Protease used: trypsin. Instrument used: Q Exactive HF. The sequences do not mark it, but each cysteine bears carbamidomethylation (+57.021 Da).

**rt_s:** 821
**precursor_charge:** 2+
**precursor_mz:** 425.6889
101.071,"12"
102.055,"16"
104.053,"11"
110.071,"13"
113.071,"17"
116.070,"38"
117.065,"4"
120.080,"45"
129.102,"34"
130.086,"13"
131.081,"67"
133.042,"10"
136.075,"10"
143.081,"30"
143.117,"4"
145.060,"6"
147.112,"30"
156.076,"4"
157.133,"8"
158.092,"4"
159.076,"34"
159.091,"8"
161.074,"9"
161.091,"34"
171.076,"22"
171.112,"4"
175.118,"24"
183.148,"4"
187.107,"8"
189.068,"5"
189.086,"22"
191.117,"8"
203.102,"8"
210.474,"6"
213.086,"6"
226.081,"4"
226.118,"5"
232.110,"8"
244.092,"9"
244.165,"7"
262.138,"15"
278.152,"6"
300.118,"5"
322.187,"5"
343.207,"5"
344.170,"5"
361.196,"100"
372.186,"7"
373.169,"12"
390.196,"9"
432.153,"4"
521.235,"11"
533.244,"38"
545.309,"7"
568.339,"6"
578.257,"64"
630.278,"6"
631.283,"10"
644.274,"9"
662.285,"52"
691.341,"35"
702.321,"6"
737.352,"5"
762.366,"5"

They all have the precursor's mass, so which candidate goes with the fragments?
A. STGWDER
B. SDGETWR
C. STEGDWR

STEGDWR, option C. Compare the matched b and y ions: 3 for A, 2 for B and 5 for C.

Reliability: 0.95
Marked peaks:
175.118 y1
361.196 y2
533.244 y4
662.285 y5
189.086 b2
158.092 y1-NH3
344.170 y2-NH3
644.274 y5-H2O
373.169 y6-H2O++
171.076 b2-H2O
300.118 b3-H2O
161.091 a2
102.055 Imm-E
159.091 Imm-W